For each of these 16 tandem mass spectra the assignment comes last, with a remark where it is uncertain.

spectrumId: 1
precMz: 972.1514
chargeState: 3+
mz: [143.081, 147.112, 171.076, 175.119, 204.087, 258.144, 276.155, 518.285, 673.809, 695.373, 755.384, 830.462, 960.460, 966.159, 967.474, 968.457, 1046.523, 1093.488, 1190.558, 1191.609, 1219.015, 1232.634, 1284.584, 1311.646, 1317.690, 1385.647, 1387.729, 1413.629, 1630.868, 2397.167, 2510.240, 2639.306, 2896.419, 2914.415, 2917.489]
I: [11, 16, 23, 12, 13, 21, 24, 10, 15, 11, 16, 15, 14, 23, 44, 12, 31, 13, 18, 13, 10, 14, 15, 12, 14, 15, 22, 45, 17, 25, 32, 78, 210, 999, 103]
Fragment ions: 147.112 y1+ +K; 276.155 y2+ +E; 518.285 y4+ +LE; 830.462 y8+; 1317.690 y13+; 1630.868 y16+ +EIA; 1284.584 b11+; 1413.629 b12+ +E; 2397.167 b23+; 2510.240 b24+ +L; 2639.306 b25+ +E; 258.144 y2-H2O+; 1190.558 b23-NH3++; 1311.646 b25-NH3++; 966.159 precursor-H2O+++
Call: QAQQERDELADEIANSSGK[+14.0157]GALALEEK - 0.35 / something else - 0.65
Measured neutral mass: 2913.432 Da

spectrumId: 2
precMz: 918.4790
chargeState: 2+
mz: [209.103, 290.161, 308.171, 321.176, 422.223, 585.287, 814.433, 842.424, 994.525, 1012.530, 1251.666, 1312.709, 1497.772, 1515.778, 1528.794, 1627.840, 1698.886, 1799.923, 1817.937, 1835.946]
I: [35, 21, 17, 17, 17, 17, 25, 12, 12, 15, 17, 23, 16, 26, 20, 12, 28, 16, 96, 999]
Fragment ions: 321.176 y3+ +SSK; 422.223 y4+ +T; 585.287 y5+ +Y; 814.433 y7+ +TK; 1312.709 y12+; 1528.794 y14+ +SE; 1627.840 y15+ +V; 1698.886 y16+ +A; 209.103 b2+ +HA; 308.171 b3+ +V; 1251.666 b12+; 1515.778 b14+ +YT; 290.161 b3-H2O+; 1497.772 b14-H2O+; 1835.946 precursor+
Call: HAVSEGTK[+42.0106]AVTKYTSSK - 0.65 / HAVSEGTKAVTK[+42.0106]YTSSK - 0.20 / something else - 0.15
Measured neutral mass: 1834.943 Da

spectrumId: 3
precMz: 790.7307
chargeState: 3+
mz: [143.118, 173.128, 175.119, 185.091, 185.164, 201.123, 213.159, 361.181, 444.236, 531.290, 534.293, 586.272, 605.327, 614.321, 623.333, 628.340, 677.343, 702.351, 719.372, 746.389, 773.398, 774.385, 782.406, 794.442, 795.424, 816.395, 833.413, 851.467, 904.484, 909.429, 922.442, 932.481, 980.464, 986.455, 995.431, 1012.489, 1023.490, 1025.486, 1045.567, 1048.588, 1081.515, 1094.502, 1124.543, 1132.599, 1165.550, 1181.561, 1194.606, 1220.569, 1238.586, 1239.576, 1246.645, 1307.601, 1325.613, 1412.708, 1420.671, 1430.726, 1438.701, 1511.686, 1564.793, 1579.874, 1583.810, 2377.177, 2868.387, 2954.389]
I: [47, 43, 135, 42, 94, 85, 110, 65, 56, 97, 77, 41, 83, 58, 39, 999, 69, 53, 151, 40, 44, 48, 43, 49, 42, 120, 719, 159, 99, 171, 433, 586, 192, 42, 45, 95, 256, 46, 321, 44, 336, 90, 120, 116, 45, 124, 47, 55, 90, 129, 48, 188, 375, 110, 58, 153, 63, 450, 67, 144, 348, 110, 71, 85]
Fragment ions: 175.119 y1+ +R; 361.181 y3+ +AD; 531.290 y5+ +GI; 628.340 y6+ +P; 922.442 y8+ +MY; 1023.490 y9+ +T; 1124.543 y10+ +T; 1181.561 y11+ +G; 1238.586 y12+ +G; 1325.613 y13+ +S; 1438.701 y14+ +L; 534.293 b4+; 605.327 b5+ +A; 719.372 b6+ +N; 833.413 b7+ +N; 932.481 b8+ +V; 1045.567 b9+ +L; 1132.599 b10+ +S; 1246.645 b12+ +GG; 773.398 y7-H2O+; 774.385 y7-NH3+; 1220.569 y12-H2O+; 1307.601 y13-H2O+; 1420.671 y14-H2O+; 702.351 b6-NH3+; 816.395 b7-NH3+; 1430.726 b14-H2O+; 904.484 a8+; 173.128 internal LS-CO; 185.164 internal VL-CO; 201.123 internal LS; 213.159 internal VL
Call: K[+14.0157]DLYANNVLSGGTTMYPGIADR - 0.85 / something else - 0.15
Chemical formula: C103H164N28O34S
Theoretical neutral mass: 2369.1685 Da
Precursor error: +0.7 ppm
Matched intensity: 64%
Measured neutral mass: 2369.170 Da
Order not shown by the fragments: K1-Y4, M15-Y16, G18-I19, A20-D21

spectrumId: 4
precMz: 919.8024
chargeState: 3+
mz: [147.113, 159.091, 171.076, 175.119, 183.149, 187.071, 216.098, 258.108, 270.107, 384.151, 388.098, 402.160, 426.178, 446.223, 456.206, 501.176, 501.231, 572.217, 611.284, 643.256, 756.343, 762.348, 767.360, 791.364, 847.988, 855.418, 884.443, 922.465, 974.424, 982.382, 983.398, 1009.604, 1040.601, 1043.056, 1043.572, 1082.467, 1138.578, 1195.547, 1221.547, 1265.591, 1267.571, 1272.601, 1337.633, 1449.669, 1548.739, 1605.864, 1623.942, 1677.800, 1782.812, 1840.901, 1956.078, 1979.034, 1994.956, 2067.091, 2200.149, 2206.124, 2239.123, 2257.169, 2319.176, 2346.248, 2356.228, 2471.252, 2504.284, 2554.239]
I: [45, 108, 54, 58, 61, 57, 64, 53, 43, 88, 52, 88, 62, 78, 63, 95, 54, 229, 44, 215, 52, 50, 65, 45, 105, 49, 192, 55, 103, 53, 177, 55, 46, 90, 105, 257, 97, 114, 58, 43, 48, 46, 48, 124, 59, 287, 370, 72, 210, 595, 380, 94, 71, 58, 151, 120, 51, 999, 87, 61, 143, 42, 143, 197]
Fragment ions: 147.113 y1+ +K; 1623.942 y14+; 847.988 y15++ +A; 1956.078 y18+ +GGF; 1043.056 y19++ +E; 2200.149 y20+ +D; 2257.169 y21+ +G; 2356.228 y22+ +V; 187.071 b2+ +DA; 402.160 b4+ +TN; 501.231 b5+ +V; 1040.601 y9-NH3+; 2067.091 y19-H2O+; 270.107 b3-H2O+; 384.151 b4-H2O+
Call: DATNVGDEGGFAPNILENK[+14.0157]EGLELLK - 0.25 / DATNVGDEGGFAPNILENKEGLE[+14.0157]LLK - 0.05 / DATNVGDEGGFAPNILENKE[+14.0157]GLELLK - 0.05 / something else - 0.65
Measured neutral mass: 2756.385 Da

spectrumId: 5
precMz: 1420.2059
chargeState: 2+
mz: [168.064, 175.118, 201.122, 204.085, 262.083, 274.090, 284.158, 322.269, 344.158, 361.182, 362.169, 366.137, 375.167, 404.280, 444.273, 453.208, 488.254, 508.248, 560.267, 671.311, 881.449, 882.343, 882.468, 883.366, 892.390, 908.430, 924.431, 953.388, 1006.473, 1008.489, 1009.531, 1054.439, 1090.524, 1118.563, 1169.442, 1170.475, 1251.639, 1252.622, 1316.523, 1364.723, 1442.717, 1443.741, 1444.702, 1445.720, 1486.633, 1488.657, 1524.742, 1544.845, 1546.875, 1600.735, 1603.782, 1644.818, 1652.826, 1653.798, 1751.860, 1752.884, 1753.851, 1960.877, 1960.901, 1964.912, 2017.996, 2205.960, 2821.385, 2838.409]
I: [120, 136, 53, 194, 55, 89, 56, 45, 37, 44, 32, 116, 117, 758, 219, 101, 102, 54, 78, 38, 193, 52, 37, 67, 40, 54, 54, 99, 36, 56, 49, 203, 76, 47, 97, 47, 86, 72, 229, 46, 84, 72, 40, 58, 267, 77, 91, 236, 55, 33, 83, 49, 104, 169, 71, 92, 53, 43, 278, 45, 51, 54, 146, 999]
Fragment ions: 175.118 y1+ +R; 361.182 y3+ +AD; 508.248 y4+ +F; 671.311 y5+ +Y; 881.449 y7+ +PL; 1009.531 y8+ +K; 1251.639 y10+ +QN; 1364.723 y11+ +I; 1524.742 y12+ +C[+57.0215]; 1653.798 y13+ +Q[+0.9840]; 344.158 y3-NH3+
Call: GDLENAFLNLVQ[+0.9840]C[+57.0215]IQNKPLYFADR - 0.40 / GDLEN[+0.9840]AFLNLVQC[+57.0215]IQNKPLYFADR - 0.25 / GDLENAFLN[+0.9840]LVQC[+57.0215]IQNKPLYFADR - 0.20
Measured neutral mass: 2838.397 Da

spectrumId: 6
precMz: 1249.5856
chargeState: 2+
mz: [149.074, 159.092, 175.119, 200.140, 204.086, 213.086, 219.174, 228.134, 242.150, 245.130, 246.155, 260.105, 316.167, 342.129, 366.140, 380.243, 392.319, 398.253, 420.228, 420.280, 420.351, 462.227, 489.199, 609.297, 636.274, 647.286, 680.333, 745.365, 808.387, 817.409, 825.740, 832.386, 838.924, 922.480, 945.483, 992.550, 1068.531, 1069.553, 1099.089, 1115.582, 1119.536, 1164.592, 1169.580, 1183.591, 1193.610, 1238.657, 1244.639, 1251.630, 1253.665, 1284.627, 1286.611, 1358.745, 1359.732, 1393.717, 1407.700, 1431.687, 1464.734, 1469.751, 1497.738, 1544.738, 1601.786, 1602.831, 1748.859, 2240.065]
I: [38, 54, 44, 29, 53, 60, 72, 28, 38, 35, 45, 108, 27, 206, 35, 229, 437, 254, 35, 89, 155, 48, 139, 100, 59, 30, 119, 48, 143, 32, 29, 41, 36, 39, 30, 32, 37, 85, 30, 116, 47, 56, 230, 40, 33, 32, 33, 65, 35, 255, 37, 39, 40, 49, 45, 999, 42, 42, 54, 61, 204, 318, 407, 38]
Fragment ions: 175.119 y1+ +R; 246.155 y2+ +A; 462.227 y4+ +SE; 609.297 y5+ +F; 680.333 y6+ +A; 808.387 y7+ +Q; 1068.531 y9+ +FL; 1169.580 y10+ +T; 1284.627 y11+ +D; 1431.687 y12+ +F; 1601.786 y14+ +GI; 1748.859 y15+ +F; 260.105 b2+ +MQ; 213.086 internal PD; 242.150 internal LQ; 342.129 internal PDE; 489.199 internal PDEF
Call: MQPDEFFGIFDTFLQAFSEAR as its M+2 isotope - 0.99
Chemical formula: C116H162N26O34S
Theoretical neutral mass: 2495.1467 Da
Matched intensity: 49%
Measured neutral mass: 2497.157 Da (M+2 peak)
Order not shown by the fragments: M1-Q2, P3-F6, G8-I9, F13-L14, S18-E19

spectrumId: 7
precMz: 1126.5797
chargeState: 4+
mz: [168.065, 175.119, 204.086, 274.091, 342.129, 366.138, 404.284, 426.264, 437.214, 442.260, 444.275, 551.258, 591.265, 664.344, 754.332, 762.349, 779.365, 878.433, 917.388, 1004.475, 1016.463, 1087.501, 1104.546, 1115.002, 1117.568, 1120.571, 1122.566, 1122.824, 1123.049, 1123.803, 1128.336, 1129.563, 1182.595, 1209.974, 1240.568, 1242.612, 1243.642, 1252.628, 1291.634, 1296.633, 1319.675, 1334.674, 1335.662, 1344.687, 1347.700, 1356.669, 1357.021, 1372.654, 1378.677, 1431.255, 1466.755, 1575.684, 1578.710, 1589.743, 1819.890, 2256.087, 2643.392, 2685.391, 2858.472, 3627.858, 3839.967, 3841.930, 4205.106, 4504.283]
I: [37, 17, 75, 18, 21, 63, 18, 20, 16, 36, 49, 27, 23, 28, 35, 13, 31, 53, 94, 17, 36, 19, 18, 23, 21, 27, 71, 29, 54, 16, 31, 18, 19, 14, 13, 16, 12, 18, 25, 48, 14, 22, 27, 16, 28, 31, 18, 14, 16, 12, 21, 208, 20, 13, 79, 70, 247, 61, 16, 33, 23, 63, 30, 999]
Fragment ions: no assignments
Call: unassigned
Measured neutral mass: 4502.290 Da

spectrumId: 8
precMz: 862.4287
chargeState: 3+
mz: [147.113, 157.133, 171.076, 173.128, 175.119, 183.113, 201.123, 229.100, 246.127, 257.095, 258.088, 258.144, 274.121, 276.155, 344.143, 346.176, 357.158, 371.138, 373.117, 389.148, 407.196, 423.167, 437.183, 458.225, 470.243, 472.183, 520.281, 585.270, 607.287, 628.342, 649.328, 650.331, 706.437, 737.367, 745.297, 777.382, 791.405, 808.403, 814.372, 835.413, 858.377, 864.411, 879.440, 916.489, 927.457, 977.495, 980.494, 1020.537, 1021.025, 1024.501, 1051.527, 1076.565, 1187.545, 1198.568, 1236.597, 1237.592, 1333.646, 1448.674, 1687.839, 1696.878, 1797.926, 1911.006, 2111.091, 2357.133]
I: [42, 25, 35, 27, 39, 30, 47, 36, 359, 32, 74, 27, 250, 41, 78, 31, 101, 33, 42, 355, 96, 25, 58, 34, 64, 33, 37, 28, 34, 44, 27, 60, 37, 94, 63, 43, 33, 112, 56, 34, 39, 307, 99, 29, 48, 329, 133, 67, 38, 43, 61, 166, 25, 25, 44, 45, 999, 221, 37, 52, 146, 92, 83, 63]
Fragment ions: 175.119 y1+ +R; 1696.878 y14+; 1797.926 y15+ +T; 1911.006 y16+ +L; 1020.537 y17++ +E; 2111.091 y18+ +A; 344.143 b3+ +VED; 201.123 a2+
Call: VEDMAELTC[+57.0215]LNEASVLHNLK[+14.0157]ER - 0.25 / VEDMAELTC[+57.0215]LNEASVLHNLKE[+14.0157]R - 0.05 / VEDMAELTC[+57.0215]LNE[+14.0157]ASVLHNLKER - 0.05 / something else - 0.65
Measured neutral mass: 2584.264 Da

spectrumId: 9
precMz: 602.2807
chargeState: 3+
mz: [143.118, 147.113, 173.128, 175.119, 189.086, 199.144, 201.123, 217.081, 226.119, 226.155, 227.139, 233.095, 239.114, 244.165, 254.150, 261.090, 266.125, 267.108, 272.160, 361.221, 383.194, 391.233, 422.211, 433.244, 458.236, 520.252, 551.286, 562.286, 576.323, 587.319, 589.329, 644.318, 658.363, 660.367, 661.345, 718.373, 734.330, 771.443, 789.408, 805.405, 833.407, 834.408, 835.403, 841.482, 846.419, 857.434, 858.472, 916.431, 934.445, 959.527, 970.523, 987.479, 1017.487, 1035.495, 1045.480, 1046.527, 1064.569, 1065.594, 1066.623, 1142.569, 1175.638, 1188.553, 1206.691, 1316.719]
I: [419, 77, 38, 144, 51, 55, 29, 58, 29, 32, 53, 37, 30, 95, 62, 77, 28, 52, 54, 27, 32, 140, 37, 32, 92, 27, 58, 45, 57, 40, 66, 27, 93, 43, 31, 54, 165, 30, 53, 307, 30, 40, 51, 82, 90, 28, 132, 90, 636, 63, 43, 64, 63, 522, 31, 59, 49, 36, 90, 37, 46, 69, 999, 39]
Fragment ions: 175.119 y1+ +R; 660.367 y5+; 789.408 y6+ +E; 267.108 b2+ +HE; 934.445 y7-H2O+; 239.114 a2+
Call: HELQANC[+57.0215]YEEVK[+14.0157]DR - 0.25 / HELQANC[+57.0215]YEE[+14.0157]VKDR - 0.05 / something else - 0.70
Measured neutral mass: 1803.820 Da

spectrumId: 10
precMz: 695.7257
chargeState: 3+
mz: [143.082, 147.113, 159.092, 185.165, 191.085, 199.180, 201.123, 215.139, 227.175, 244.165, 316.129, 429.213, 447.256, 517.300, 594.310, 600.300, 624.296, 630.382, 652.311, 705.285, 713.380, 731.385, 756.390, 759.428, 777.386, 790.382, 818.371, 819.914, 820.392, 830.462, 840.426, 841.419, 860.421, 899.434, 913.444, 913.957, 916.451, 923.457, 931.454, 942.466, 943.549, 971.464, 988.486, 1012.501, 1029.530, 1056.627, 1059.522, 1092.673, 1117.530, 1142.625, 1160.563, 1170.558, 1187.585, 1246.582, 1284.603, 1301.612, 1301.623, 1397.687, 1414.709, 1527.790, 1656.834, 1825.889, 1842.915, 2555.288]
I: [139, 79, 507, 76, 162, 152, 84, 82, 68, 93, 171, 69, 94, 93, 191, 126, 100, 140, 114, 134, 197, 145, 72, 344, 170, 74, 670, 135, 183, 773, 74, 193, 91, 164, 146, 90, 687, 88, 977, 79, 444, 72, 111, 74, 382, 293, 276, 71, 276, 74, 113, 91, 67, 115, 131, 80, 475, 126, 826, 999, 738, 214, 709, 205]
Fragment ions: 147.113 y1+ +K; 517.300 y4+ +EQL; 630.382 y5+ +L; 759.428 y6+ +E; 830.462 y7+ +A; 943.549 y8+ +L; 1056.627 y9+ +L; 916.451 b7+; 1029.530 b8+ +I; 1142.625 b9+ +L; 899.434 b7-NH3+; 1012.501 b8-NH3+
Call: FLEQQNK[+27.9949]ILLAELEQLK - 0.85 / something else - 0.15
Chemical formula: C95H157N23O29
Theoretical neutral mass: 2084.1518 Da
Precursor error: +1.7 ppm
Matched intensity: 24%
Measured neutral mass: 2084.155 Da
Order not shown by the fragments: F1-K7, E14-L16

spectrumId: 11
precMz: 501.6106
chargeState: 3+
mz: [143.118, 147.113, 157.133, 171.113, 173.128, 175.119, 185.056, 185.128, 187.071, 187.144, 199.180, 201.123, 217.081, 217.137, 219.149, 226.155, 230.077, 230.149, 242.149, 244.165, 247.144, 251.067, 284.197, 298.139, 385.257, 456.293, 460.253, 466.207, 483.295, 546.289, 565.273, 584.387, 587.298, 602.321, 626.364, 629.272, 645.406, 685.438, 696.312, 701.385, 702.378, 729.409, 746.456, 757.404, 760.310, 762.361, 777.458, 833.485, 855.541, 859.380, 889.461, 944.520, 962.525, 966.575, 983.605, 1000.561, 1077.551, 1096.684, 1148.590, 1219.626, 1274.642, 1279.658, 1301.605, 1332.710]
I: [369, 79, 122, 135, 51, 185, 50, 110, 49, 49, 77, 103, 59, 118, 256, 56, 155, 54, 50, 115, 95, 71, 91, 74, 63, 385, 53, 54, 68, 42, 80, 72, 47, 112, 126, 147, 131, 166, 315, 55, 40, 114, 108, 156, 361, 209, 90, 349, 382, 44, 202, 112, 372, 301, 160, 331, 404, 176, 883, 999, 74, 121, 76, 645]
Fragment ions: 175.119 y1+ +R; 645.406 y6+; 746.456 y7+ +T; 833.485 y8+ +S; 962.525 y9+ +E; 1077.551 y10+ +D; 1148.590 y11+ +A; 1219.626 y12+ +A; 1332.710 y13+ +L; 171.113 b2+ +GI; 284.197 b3+ +L; 944.520 y9-H2O+; 143.118 a2+; 157.133 internal LA-CO; 173.128 internal SI-CO; 185.128 internal LA; 187.071 internal AD; 201.123 internal SI; 217.081 internal ES
Call: GILAADESTGSIAK[+14.0157]R - 0.80 / something else - 0.20
Measured neutral mass: 1501.810 Da

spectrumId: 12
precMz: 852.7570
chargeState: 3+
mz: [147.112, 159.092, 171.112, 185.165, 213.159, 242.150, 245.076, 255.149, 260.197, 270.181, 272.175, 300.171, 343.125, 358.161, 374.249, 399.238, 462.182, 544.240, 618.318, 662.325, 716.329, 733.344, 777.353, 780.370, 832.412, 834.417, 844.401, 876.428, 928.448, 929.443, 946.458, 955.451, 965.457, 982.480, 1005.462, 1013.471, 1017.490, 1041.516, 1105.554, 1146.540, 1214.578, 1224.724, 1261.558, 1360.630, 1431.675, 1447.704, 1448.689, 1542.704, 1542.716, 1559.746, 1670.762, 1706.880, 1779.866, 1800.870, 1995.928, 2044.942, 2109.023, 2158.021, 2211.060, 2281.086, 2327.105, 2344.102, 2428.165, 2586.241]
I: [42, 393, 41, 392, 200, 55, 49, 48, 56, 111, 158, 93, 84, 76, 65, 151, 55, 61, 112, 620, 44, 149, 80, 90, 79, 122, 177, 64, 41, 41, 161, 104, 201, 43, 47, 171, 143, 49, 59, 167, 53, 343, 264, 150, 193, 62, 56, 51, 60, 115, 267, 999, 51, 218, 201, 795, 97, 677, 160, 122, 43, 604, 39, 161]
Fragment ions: 662.325 y5+; 777.353 y6+ +D; 876.428 y7+ +V; 1013.471 y8+ +H; 1005.462 y16++; 1105.554 y18++ +SL; 2281.086 y19+ +A; 2428.165 y20+ +F; 1214.578 y20++; 1779.866 b16+; 832.412 b15-NH3++
Call: GAFASLSELHC[+57.0215]DK[+14.0157]LHVDPENFR - 0.25 / GAFASLSE[+14.0157]LHC[+57.0215]DKLHVDPENFR - 0.05 / something else - 0.70
Measured neutral mass: 2555.249 Da

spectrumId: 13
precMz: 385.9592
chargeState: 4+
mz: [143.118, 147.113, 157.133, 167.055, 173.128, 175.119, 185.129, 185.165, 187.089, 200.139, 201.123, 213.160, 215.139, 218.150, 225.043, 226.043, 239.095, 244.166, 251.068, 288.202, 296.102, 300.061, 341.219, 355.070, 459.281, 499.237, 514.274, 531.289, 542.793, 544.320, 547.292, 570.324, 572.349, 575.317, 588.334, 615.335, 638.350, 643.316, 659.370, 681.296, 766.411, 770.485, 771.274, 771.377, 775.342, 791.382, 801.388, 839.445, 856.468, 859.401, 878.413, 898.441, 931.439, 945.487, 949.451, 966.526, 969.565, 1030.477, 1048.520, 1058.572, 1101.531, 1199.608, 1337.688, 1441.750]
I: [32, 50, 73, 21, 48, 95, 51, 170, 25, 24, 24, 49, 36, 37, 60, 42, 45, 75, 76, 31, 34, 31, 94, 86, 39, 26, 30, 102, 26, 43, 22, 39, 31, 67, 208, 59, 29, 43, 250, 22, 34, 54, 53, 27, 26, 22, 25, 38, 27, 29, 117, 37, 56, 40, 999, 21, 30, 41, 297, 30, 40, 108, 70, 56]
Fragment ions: 147.113 y1+ +K; 244.166 y2+ +P; 341.219 y3+ +P; 856.468 y7+; 969.565 y8+ +I; 542.793 y9++ +D; 1199.608 y10+ +D; 1441.750 y12+ +NK; 839.445 y7-NH3+; 514.274 precursor+++
Call: VNKDDIQK[+14.0157]MNPPK - 0.35 / something else - 0.65
Measured neutral mass: 1539.808 Da

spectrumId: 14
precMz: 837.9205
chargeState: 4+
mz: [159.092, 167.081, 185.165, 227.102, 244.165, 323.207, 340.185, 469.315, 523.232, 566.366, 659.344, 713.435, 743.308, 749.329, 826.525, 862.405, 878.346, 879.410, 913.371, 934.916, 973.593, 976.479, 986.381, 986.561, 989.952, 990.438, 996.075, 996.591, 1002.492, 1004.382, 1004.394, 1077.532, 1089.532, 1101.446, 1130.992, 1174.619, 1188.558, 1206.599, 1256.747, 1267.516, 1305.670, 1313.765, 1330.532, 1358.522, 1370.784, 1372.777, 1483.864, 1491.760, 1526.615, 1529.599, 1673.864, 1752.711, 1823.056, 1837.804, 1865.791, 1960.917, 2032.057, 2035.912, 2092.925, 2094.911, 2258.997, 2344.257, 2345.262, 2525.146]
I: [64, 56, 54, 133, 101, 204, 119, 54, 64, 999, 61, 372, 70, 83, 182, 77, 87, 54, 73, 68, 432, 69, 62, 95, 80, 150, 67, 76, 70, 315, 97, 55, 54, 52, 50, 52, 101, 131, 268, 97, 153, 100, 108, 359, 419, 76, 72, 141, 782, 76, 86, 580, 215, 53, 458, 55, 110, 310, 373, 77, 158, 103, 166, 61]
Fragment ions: no assignments
Call: not identified
Measured neutral mass: 3347.653 Da

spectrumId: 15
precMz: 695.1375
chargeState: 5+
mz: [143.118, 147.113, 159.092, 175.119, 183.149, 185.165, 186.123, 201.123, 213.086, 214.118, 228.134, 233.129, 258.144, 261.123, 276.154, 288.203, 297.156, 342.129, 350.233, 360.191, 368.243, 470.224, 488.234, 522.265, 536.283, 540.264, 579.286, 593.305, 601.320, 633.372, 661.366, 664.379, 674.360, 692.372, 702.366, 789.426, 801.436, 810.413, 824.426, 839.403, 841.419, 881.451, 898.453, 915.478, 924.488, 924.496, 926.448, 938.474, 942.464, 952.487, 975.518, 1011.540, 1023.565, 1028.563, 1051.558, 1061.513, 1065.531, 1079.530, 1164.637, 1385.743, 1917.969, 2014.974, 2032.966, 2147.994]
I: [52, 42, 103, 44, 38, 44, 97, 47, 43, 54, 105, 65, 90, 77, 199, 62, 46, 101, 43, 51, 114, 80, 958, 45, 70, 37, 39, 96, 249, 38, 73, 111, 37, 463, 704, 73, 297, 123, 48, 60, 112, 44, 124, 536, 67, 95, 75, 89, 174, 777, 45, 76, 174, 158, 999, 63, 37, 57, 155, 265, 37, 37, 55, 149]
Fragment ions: 175.119 y1+ +R; 288.203 y2+ +L; 841.419 y6+; 942.464 y7+ +T; 1079.530 y8+ +H; 540.264 y8++; 2032.966 y15+; 2147.994 y16+ +D; 261.123 b2+ +YP; 810.413 b7+; 1061.513 y8-H2O+; 233.129 a2+; 159.092 immonium W
Call: YPIEHGIITNWDDMEK[+14.0157]IWHHTFYNELR - 0.25 / YPIEHGIITNWDDME[+14.0157]KIWHHTFYNELR - 0.05 / something else - 0.70
Measured neutral mass: 3470.651 Da

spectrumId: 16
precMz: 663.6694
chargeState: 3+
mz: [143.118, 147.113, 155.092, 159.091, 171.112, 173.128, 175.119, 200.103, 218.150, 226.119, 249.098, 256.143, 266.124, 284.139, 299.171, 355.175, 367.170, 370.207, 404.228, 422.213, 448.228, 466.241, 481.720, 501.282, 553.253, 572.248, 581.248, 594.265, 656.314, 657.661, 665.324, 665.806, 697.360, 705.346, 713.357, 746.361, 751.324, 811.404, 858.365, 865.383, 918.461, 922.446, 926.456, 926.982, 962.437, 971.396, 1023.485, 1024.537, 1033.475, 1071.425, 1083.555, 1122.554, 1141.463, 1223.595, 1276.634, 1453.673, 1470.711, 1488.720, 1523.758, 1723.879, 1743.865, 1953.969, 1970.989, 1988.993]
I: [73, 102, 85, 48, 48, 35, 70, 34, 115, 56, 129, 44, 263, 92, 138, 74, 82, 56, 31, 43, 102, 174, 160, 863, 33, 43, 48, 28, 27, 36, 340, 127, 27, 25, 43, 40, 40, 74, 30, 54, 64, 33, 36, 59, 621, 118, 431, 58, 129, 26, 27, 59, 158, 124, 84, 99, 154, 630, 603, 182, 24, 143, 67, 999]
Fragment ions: 147.113 y1+ +K; 218.150 y2+ +A; 404.228 y3+ +W; 501.282 y4+ +P; 713.357 y6+ +PD; 1083.555 y10+; 1523.758 y14+; 1723.879 y16+ +TV; 266.124 b2+ +HQ; 367.170 b3+ +T; 466.241 b4+ +V; 1276.634 b12+; 1488.720 b14+ +PD; 705.346 y13-NH3++; 249.098 b2-NH3+; 448.228 b4-H2O+; 1470.711 b14-H2O+; 657.661 precursor-H2O+++; 1988.993 precursor+; 226.119 internal PQ; 256.143 internal PW-CO; 284.139 internal PW; 355.175 internal PWA; 159.091 immonium W
Call: HQTVPQNTGGK[+14.0157]NPDPWAK - 0.85 / something else - 0.15
Chemical formula: C87H133N27O27
Theoretical neutral mass: 1987.9864 Da
Precursor error: -0.0 ppm
Matched intensity: 56%
Measured neutral mass: 1987.986 Da
Order not shown by the fragments: H1-Q2, P5-T8, G9-N12, P13-D14

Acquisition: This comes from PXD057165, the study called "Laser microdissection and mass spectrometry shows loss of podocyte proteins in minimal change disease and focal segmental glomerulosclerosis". Sample organism: Homo sapiens. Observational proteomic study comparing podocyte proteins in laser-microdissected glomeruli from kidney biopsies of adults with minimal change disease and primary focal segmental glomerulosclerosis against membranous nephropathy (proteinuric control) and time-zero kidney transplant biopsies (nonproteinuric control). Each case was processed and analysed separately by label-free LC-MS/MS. Recorded for this sample: material: kidney glomeruli (laser-microdissected, FFPE biopsy); clinical group: membranous nephropathy. enzyme=trypsin. The experiment used Q Exactive as its mass spectrometer.